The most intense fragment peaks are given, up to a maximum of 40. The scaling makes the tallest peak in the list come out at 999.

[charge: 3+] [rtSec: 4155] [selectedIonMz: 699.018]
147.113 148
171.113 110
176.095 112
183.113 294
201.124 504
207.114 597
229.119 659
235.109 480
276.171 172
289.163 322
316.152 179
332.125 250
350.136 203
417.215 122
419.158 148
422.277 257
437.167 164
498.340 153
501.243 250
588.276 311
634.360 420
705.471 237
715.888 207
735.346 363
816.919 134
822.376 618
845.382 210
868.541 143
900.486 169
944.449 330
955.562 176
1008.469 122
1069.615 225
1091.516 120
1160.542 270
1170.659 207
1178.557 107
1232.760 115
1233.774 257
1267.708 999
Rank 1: IDSFSDYPTNSYGLIFKK
Estimated probability: 99%
Modified residues: none | Formula: C98H143N21O30 | Calculated monoisotopic mass: 2094.0310 Da | Explained intensity: 60% | From protein: Nucleolar protein 56 (PF3D7_1118500, Q8III3) | Protein's organism: Plasmodium falciparum
Peak labels: 147.113 -> y1, 422.277 -> y3, 705.471 -> y6, 868.541 -> y7, 955.562 -> y8, 1069.615 -> y9, 1170.659 -> y10, 1267.708 -> y11, 634.360 -> y11(2+), 715.888 -> y12(2+), 816.919 -> y14(2+), 229.119 -> b2, 316.152 -> b3, 201.124 -> a2, 171.113 -> internal-GL, 207.114 -> internal-SF-CO, 235.109 -> internal-SF, 276.171 -> internal-FK, 332.125 -> internal-DSF-H2O, 350.136 -> internal-DSF, 437.167 -> internal-DSFS

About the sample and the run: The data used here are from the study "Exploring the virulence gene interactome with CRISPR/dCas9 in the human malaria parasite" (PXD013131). This sample is of Plasmodium falciparum 3D7 origin. The sample: strain: 3D7. Digestion protease: trypsin. Acquisition: HCD on Q Exactive HF-X.